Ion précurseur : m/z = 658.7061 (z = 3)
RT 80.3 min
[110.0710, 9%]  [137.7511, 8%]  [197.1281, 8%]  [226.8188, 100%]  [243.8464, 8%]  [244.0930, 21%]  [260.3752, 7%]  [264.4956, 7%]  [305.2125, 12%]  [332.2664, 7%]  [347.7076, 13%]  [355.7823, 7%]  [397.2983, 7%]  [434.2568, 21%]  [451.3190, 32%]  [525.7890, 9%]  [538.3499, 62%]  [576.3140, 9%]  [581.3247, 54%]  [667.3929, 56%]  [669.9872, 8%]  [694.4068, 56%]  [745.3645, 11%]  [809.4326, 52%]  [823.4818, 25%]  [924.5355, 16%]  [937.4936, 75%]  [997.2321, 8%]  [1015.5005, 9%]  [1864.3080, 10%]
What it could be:
* [TMTpro]-EFIDQLTGVESK[TMTpro] (99%)
Mods: a TMTpro tag on the N-terminus and a TMTpro tag on K12; Molecular formula: C76[13C]14H146N16[15N]4O28; Monoisotopic mass: 1973.0967 Da; Share of listed intensity explained: 66%; Cleavages seen: 10 of 11; Measured neutral mass: 1973.096 Da
Assignments: 451.3190 = y1; 538.3499 = y2; 667.3929 = y3; 823.4818 = y5; 924.5355 = y6; 434.2568 = b1; 581.3247 = b2; 694.4068 = b3; 809.4326 = b4; 937.4936 = b5; 244.0930 = DQ internal; 305.2125 = tag ion

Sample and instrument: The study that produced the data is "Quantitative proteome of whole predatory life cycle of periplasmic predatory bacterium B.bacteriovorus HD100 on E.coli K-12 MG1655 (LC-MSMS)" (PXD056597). Sample organism: Bdellovibrio bacteriovorus HD100. The sample: strain: HD100 and K-12 MG1655; material: cell pellet; genotype: wild type; medium: Ca/HEPES buffer. Proteins were proteolysed with trypsin. Recorded on Orbitrap Fusion Lumos.